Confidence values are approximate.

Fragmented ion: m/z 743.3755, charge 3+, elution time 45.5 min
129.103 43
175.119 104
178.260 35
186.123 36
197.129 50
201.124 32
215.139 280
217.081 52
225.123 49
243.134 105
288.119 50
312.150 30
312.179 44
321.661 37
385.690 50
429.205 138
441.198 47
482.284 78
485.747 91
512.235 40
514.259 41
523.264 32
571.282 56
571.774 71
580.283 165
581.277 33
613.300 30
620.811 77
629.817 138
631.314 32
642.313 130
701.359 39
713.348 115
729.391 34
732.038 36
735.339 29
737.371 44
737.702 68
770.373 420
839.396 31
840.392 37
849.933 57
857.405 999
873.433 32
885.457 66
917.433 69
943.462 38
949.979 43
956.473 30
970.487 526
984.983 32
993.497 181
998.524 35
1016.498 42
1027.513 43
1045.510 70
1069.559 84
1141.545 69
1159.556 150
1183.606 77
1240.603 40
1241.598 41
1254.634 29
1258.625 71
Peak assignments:
- y1, 175.12
- y2, 312.18
- y4, 482.28
- y5, 642.31
- y5++, 321.66
- y6, 713.35
- y7, 770.37
- y7++, 385.69
- y8, 857.41
- y8++, 429.21
- y9, 970.49
- y9++, 485.75
- y10, 1069.56
- y11, 1183.61
- y12, 1254.63
- y16++, 849.93
- y17++, 885.46
- y18++, 949.98
- y19++, 993.50
- b2, 243.13
- b8, 873.43
- b10, 1045.51
- b10++, 523.26
- b11, 1159.56
- b11++, 580.28
- b12, 1258.63
- b12++, 629.82
- b20++, 1027.51
- y8-H2O, 839.40
- y19-NH3++, 984.98
- b2-H2O, 225.12
- b3-H2O, 312.15
- b4-H2O, 441.20
- b5-H2O, 512.24
- b9-H2O, 956.47
- b10-H2O++, 514.26
- b11-H2O, 1141.55
- b11-H2O++, 571.28
- b11-NH3++, 571.77
- b12-H2O, 1240.60
- b12-NH3, 1241.60
- b12-H2O++, 620.81
- a2, 215.14
- parent-H2O+++, 737.37
- parent-NH3+++, 737.70
- int LS, 201.12
- int SE, 217.08
- int SEA, 288.12
Hits: {"ELSEASKQTANVLSGAC(+57.02)GLHR": "firm"}
Chemical formula: C91H154N30O33S
Theoretical neutral mass: 2227.1015 Da
Share of listed intensity explained: 89%
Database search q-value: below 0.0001
Species: Mus musculus
Order not fixed by the main ion series: E1-L2, S6-Q8, G18-L19

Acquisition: The origin of the sample is Mus musculus. Cleaved with trypsin. The instrument was Orbitrap Fusion Lumos, and the fragmentation method was HCD.